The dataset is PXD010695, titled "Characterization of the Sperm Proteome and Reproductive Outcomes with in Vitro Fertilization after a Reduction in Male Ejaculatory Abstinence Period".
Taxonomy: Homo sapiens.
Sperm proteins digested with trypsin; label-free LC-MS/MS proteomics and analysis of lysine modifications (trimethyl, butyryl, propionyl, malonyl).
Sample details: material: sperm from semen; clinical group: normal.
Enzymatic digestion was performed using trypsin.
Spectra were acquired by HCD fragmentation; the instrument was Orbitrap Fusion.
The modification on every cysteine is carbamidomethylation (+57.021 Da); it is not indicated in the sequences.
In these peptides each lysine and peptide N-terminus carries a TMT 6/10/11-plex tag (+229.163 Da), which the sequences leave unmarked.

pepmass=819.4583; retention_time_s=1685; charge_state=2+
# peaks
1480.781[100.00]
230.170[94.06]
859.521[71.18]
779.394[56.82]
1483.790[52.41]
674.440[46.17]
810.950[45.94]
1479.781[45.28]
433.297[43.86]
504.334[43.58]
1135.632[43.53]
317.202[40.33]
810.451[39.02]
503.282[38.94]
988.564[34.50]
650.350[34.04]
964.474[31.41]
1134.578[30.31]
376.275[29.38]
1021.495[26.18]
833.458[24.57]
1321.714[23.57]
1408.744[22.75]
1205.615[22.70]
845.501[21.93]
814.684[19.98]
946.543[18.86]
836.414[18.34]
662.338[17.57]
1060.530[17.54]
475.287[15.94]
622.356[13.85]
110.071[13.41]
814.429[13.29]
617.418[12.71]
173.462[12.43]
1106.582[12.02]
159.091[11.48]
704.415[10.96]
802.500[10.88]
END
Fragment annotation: 159.091 [imm. W], 230.170 [intact tag], 317.202 [b1], 376.275 [y1], 433.297 [y2], 475.287 [a2], 503.282 [b2], 504.334 [y3], 617.418 [y4], 622.356 [a3], 650.350 [b3], 674.440 [y5], 779.394 [b4], 802.500 [y6], 810.451 [prec-18(2+)], 810.950 [prec-17(2+)], 836.414 [b5], 859.521 [y7], 964.474 [b6], 988.564 [y8], 1021.495 [b7], 1106.582 [a8], 1134.578 [b8], 1135.632 [y9], 1205.615 [b9], 1321.714 [y10]
What it could be:
- SWFEGQGLAGK, probability 99%
Modified residues: only the fixed ones; Chemical formula: C70[13C]8H118N16[15N]2O20; Error: +2.5 ppm; Share of listed intensity explained: 69%; Organism: Homo sapiens; Observed mass: 1636.902 Da; Order taken from the database: none